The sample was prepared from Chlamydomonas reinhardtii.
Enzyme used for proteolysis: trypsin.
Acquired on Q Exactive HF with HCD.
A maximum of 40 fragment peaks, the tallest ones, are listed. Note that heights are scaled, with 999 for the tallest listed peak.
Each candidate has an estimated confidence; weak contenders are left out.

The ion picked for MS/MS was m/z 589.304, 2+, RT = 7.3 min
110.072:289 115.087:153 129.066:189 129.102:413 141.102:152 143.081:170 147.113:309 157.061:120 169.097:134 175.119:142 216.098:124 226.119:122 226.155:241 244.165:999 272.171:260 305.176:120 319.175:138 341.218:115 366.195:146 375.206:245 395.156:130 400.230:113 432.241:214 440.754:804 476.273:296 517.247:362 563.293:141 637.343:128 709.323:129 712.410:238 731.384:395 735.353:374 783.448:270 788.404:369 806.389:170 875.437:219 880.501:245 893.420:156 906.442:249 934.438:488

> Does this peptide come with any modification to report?
Yes (cyclisation to pyroglutamate on the N-terminus).

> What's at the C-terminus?
Lysine (K).

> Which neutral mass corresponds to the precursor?
1176.593 Da, where the mass equals 2 times (m/z − 1.00728).

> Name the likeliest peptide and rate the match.
(-17.03)-QDAPASRPQPK
How sure: almost certain, 99%
Close rivals: none found

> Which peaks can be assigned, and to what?
y1-H2O at 129.102; int(AP-CO) at 141.102; y1 at 147.113; int(AP) at 169.097; int(PQ) at 226.119; y2-H2O at 226.155; y2 at 244.165; b4 at 395.156; y8-NH3++ at 432.241; y8++ at 440.754; y9++ at 476.273; int(PASRPQ) at 637.343; b7 at 709.323; y6 at 712.410; y7 at 783.448; y8 at 880.501; a9 at 906.442; b9 at 934.438
Further peaks fit a co-eluting peptide: AAGSSAFAGGGGGGR/2 at m/z 590.28, with b2 at 143.081; y1 at 175.119; y7 at 517.247; y9 at 735.353; y10 at 806.389; y11 at 893.420